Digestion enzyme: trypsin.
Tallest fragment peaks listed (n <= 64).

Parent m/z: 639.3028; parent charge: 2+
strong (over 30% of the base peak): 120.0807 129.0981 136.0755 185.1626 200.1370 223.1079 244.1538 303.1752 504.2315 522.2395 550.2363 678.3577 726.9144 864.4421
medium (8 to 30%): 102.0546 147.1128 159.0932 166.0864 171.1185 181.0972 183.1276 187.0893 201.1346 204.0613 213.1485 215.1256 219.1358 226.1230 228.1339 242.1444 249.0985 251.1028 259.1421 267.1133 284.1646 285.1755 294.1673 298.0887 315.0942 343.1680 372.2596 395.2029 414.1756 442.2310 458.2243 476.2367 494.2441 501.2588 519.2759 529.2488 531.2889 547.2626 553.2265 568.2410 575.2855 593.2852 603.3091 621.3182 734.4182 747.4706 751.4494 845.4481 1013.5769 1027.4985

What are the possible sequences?
#1 SYYWFIDQR, probability 99%

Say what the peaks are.
120.0807  immonium F
136.0755  immonium Y
159.0932  immonium W
223.1079  a2
251.1028  b2
303.1752  y2
531.2889  y4
678.3577  y5
864.4421  y6
1027.4985  y7

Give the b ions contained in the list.
b2.

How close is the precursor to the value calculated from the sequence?
A theoretical m/z of 639.3011 puts the error at +2.6 ppm.